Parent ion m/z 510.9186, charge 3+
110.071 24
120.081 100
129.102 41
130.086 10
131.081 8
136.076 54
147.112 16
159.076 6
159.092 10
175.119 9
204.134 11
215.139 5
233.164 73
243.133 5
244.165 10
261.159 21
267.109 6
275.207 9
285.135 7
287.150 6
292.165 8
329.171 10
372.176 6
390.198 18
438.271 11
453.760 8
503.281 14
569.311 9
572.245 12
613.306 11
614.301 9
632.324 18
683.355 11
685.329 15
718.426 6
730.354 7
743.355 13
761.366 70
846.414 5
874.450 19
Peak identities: 147.112 = y1 +K; 275.207 = y2 +K; 438.271 = y3 +Y; 569.311 = y4 +M; 683.355 = y5 +N; 846.414 = y6 +Y; 613.306 = y9++ +HEL; 730.354 = y11++ +SF; 159.076 = b2 +AS; 572.245 = b5 +FHE; 685.329 = b6 +L; 129.102 = y1-H2O; 130.086 = y1-NH3; 131.081 = a2; 215.139 = internal EL-CO; 243.133 = internal EL; 267.109 = internal HE; 285.135 = internal FH; 292.165 = internal YK; 110.071 = imm H; 120.081 = imm F; 136.076 = imm Y
Peptide call: ASFHELYNMYKK
ID confidence: 0.99
Modified residues: none
Molecular formula: C71H103N17O19S
Cleavages seen: 10 of 11
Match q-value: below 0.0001
Apparently also in the isolation window: FLEELGEGK [z=2] - 204.134 = y2; 261.159 = b2; 390.198 = y4; 503.281 = y5; 632.324 = b5; 761.366 = y7; 874.450 = y8

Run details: Species listed for the study: Homo sapiens and Mus musculus. Enzyme: trypsin. Spectrometer: Q Exactive.